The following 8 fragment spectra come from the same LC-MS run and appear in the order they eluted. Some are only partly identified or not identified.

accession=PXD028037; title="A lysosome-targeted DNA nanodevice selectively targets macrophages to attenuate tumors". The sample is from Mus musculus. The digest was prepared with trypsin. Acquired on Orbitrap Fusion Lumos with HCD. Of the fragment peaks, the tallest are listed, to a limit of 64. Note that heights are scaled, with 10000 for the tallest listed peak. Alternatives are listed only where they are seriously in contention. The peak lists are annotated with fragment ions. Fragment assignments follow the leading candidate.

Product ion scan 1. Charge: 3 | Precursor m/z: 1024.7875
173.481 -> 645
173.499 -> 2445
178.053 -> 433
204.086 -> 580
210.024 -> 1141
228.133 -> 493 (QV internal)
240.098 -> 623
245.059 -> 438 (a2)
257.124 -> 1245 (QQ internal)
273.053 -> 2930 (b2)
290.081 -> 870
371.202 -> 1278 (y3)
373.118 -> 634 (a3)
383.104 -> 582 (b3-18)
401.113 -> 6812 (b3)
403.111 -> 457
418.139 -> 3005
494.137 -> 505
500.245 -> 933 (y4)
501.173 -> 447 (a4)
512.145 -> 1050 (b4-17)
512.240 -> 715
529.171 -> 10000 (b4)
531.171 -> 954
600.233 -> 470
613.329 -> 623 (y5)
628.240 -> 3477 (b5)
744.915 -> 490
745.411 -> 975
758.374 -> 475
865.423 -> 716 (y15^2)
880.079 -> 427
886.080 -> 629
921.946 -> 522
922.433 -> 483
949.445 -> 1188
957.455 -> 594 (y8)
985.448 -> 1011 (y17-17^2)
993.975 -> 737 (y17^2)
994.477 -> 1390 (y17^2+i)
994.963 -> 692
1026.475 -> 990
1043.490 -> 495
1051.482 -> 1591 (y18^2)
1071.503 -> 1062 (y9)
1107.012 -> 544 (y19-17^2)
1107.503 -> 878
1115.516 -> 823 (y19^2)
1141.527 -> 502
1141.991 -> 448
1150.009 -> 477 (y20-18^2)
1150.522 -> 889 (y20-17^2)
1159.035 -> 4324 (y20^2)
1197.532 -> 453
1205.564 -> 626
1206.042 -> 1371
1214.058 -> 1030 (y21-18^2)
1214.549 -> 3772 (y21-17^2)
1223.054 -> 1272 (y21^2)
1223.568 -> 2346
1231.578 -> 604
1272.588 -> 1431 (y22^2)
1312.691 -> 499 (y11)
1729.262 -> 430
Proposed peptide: C[Pyro-carbamidomethyl]EQQVQSQDQENTSDLKNSEQIESHK [75%]

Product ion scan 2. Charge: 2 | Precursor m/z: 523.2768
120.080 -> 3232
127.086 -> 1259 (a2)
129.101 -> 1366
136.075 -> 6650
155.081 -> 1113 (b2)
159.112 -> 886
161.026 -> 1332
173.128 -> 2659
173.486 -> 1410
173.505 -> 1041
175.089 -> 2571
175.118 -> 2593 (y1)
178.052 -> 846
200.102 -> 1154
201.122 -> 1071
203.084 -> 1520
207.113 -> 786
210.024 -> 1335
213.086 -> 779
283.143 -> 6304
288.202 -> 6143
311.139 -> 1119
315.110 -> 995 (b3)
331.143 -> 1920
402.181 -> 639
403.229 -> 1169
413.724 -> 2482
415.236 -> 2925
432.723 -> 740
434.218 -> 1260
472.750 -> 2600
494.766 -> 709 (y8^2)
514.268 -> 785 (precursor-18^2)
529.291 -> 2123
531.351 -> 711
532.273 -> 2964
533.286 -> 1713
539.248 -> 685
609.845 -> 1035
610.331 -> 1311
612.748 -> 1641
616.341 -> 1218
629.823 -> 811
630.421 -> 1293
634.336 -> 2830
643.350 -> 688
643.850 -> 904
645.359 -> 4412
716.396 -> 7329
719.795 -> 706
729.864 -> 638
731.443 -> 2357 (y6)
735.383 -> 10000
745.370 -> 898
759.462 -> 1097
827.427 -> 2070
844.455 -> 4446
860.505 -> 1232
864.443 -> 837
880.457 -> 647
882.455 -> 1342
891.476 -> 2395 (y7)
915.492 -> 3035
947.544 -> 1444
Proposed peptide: GPC[Carbamidomethyl]SDILKR [50%]

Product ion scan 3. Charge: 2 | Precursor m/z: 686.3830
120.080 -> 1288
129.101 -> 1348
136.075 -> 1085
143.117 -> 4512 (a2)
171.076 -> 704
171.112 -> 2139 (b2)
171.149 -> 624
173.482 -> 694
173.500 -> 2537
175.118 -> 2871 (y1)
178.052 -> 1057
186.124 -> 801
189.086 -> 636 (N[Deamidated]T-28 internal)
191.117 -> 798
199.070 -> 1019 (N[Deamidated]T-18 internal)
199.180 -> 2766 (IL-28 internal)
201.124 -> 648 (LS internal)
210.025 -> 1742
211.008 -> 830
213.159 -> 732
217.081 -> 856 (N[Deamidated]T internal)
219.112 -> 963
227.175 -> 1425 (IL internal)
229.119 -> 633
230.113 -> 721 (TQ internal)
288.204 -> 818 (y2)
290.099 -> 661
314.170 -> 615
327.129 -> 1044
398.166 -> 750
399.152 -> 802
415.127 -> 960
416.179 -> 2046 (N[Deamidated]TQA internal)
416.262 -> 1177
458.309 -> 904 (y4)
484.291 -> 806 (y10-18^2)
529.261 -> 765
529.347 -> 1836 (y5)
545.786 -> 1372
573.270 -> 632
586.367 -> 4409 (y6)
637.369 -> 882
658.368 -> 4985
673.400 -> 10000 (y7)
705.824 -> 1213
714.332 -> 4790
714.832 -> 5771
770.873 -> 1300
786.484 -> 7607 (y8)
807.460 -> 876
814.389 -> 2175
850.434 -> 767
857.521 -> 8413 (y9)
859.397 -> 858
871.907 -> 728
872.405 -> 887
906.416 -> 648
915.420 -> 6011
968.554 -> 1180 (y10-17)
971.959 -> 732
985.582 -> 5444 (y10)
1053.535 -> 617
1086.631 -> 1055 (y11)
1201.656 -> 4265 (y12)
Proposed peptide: AVN[Deamidated]TQALSGAGILR [99%]

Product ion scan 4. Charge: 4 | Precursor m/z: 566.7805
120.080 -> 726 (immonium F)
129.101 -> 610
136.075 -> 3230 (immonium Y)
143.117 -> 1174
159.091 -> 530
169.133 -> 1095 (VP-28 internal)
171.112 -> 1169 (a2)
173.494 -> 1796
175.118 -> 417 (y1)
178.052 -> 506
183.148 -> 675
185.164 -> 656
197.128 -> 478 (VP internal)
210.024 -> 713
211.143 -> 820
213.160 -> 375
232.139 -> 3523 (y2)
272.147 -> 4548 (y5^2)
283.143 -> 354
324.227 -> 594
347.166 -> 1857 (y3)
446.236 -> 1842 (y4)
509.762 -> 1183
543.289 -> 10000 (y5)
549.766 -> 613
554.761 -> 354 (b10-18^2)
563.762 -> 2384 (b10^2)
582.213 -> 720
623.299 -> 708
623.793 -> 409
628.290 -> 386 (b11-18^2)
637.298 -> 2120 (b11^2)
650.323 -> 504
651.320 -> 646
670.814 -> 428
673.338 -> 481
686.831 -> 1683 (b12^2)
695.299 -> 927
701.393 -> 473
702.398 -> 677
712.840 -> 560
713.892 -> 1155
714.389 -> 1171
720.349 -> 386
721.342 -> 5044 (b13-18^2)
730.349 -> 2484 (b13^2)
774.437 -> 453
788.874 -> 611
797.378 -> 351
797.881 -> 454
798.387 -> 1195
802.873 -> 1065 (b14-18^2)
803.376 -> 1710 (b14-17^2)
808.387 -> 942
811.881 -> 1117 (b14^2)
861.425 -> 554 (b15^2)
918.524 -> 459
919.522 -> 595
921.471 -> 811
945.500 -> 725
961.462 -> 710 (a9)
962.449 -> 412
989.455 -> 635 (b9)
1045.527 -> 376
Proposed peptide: TPAKEEDAFHFVSYVPVN[Deamidated]GR [99%]

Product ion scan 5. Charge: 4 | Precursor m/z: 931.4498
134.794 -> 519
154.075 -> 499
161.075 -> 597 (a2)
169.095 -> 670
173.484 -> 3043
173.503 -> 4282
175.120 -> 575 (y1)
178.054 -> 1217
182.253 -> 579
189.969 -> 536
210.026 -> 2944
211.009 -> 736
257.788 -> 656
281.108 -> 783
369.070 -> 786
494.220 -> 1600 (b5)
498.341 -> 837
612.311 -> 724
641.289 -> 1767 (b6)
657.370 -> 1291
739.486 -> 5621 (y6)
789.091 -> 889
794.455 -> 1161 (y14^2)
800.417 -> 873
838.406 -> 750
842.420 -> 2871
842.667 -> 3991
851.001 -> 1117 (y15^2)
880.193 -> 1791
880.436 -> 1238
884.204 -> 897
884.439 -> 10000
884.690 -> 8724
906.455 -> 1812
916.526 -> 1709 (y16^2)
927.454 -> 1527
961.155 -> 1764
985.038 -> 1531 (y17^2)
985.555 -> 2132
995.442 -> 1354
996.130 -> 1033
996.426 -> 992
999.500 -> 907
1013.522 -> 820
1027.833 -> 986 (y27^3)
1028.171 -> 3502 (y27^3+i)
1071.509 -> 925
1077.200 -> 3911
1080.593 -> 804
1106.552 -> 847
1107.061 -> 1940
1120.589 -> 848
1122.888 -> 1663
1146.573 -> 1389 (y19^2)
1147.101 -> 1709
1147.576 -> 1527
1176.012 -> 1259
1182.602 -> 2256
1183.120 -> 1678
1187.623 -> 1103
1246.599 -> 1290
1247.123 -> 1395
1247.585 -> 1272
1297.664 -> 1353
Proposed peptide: GMPAHFSDSAQTEAC[Carbamidomethyl]YHMLSRPQPAPDPLLLQR isolated at M+1 [90%]

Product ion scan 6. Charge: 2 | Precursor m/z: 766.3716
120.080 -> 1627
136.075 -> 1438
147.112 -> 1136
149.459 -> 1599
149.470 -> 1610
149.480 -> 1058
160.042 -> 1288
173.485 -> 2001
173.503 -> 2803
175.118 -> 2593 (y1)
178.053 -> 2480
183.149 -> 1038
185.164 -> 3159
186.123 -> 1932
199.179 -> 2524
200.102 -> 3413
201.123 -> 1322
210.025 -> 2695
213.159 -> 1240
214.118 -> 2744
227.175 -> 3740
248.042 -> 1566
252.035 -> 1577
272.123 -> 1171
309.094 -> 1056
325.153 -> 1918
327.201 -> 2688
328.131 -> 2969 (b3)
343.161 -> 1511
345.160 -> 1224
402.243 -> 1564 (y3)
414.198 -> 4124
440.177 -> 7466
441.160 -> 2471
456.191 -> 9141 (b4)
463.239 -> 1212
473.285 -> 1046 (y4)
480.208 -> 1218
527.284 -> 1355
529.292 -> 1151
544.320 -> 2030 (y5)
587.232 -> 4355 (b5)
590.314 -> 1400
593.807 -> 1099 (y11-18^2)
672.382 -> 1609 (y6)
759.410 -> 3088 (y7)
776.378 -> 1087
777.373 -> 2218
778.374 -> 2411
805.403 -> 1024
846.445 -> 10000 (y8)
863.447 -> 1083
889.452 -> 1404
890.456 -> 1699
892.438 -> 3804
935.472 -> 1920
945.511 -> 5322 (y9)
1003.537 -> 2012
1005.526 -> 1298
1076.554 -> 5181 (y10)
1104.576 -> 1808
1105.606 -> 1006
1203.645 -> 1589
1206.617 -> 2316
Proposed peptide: C[Pyro-carbamidomethyl]IAQMVSSQAANIR [70%]

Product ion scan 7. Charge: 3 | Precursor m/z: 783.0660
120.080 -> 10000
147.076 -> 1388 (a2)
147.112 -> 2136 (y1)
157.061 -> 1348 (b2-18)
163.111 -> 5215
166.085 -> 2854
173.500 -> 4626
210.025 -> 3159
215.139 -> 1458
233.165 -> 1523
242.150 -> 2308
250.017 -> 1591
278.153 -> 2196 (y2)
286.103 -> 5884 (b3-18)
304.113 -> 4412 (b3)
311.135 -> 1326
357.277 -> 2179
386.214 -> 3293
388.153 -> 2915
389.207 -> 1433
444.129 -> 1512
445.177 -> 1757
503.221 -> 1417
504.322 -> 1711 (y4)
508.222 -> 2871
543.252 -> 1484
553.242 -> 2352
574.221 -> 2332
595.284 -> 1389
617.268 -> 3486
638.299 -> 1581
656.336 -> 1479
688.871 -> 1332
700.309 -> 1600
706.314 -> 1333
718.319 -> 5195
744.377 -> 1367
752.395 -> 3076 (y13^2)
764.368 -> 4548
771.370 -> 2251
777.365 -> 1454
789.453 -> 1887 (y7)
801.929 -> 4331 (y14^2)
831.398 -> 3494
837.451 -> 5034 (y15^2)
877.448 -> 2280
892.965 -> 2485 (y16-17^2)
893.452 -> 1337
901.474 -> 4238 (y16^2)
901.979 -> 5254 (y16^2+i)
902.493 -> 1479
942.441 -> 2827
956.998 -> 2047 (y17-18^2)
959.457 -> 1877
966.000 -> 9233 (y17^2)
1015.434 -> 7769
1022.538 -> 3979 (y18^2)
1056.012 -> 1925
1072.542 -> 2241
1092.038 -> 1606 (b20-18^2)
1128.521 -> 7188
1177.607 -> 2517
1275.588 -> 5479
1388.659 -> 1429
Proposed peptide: SSEIEQAVQSLDRN[Deamidated]GIDLLMK [95%]

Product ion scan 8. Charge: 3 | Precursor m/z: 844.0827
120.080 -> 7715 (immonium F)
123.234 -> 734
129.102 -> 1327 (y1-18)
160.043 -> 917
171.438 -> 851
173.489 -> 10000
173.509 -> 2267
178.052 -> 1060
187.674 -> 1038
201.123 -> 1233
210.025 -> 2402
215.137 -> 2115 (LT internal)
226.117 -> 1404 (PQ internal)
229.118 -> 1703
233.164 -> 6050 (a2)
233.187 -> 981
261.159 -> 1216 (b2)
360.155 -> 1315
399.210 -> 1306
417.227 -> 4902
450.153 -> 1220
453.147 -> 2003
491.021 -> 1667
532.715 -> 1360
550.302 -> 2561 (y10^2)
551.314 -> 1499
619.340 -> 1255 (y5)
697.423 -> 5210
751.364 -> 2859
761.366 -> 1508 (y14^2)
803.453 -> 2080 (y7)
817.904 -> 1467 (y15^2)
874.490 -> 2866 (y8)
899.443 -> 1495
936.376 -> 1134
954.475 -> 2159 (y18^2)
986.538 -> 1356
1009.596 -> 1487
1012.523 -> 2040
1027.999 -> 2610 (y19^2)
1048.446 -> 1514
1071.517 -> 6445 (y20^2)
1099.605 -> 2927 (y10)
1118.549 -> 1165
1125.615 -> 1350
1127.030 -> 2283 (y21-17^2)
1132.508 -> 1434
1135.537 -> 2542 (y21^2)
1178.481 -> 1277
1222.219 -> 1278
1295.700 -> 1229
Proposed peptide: LFQSFSDALIDGDPQAALEELTK plus a sodium ion in place of a proton (+21.982 Da), site not determined [40%]